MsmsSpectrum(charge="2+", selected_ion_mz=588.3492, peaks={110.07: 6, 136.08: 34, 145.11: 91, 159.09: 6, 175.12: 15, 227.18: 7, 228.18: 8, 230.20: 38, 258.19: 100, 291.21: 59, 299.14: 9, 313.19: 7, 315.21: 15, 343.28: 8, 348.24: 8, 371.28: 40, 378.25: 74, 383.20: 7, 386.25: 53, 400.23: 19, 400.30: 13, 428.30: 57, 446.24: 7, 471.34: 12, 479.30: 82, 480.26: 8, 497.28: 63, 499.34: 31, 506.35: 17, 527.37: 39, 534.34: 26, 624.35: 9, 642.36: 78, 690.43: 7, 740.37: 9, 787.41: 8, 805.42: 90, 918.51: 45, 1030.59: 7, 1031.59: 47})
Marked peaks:
291.21 y1
378.25 y2
479.30 y3
642.36 y4
805.42 y5
918.51 y6
258.19 b1
371.28 b2
534.34 b3
624.35 y4-18
787.41 y5-18
230.20 a1
343.28 a2
506.35 a3
136.08 imm. Y
145.11 cleaved tag
Proposed peptide: (itraq4)-LIYYTSK(itraq4)
Reliability: near certain
Formula: C51[13C]6H90N10[15N]2O14
Monoisotopic mass: 1174.6841 Da
Explained intensity: 63%
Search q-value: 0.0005
Taxon: Mus musculus

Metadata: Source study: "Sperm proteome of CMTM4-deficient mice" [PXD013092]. In terms of species, the sample is from Mus musculus. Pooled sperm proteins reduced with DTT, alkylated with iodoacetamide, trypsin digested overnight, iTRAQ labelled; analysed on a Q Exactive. The sample: material: sperm; itraq mix: Cmtm4 knockout and wild type. Enzyme: trypsin. Data acquired on Q Exactive.